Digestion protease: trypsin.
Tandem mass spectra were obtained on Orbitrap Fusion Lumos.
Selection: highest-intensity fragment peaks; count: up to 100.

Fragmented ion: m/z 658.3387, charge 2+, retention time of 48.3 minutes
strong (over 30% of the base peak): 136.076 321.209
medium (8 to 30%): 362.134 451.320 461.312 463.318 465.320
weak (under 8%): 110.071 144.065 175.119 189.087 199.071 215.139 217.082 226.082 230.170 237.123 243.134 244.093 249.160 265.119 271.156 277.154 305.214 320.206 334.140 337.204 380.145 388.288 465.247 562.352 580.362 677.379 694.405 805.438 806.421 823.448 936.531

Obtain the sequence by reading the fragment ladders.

Taking the precursor at m/z 658.3387 with its charge of 2+, we get a neutral mass of 1314.663 Da.

y ions, from the C-terminus, starting at water plus a proton (19.018):
y1 451.320: +432.302 = K(+304.21)
y2 580.362: +129.042 = E
y3 694.405: +114.043 = N
y4 823.448: +129.043 = E
y5 936.531: +113.083 = L/I
Last y ion to whole peptide (MH+): 379.14 = residues not identified by this step

b ions read from the N-terminal end; the starting point is a proton (1.007):
b2 217.082: +216.075 = a gap that fits D + T, or E + S (order open)
b3 380.145: +163.063 = Y

Combined: <216.075>YLENEK[TMTpro]. These steps give only the mass of each gap. Each L may be isoleucine.

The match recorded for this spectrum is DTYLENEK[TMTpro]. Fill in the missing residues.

Gap 216.075 -> DT (216.075)
Total: 1314.663 Da calculated, 1314.663 Da from the precursor.

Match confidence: confident, 99%
Peaks accounted for:
136.076 imm. Y
189.087 a2
199.071 b2-H2O
217.082 b2
305.214 whole tag
362.134 b3-H2O
380.145 b3
451.320 y1
562.352 y2-H2O
580.362 y2
677.379 y3-NH3
694.405 y3
805.438 y4-H2O
806.421 y4-NH3
823.448 y4
936.531 y5